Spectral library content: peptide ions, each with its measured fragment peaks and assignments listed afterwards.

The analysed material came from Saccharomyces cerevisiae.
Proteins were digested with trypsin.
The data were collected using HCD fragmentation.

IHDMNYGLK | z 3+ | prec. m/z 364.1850
102.056 [25];
104.054 [103] [imm. M];
107.050 [60];
110.072 [160] [imm. H];
119.050 [70];
120.082 [77];
129.103 [309] [y1-H2O];
130.051 [26];
130.087 [294] [y1-NH3];
130.603 [22] [y2^2];
131.092 [23] [y1-NH3 isotope];
136.076 [1000] [imm. Y];
143.119 [113] [internal GL-CO];
147.045 [44];
147.113 [464] [y1];
166.062 [80];
171.115 [29] [internal GL];
173.129 [162];
175.121 [61];
201.127 [29];
205.097 [30];
211.112 [41];
217.081 [23];
226.157 [24];
233.093 [71];
234.126 [54];
235.116 [35];
243.148 [70];
244.168 [73];
251.152 [166] [b2];
253.095 [94] [internal HD];
258.083 [22];
260.197 [128] [y2];
265.119 [45];
288.202 [100];
300.198 [22];
309.353 [23];
317.219 [262] [y3];
334.641 [141];
335.136 [103] [internal NYG];
341.154 [48];
341.660 [26];
347.158 [24];
348.171 [39] [b3-H2O];
355.655 [48];
356.146 [41];
356.230 [56];
357.245 [26];
366.179 [492] [b3];
401.290 [94];
409.221 [54];
410.978 [22];
412.130 [37];
455.772 [38];
469.230 [32];
480.286 [77] [y4];
481.212 [27];
484.220 [26];
497.221 [60] [b4];
566.248 [32];
577.298 [98] [y5-NH3];
599.389 [135];
611.262 [66] [b5];
616.366 [26]
Chance of being right: 99%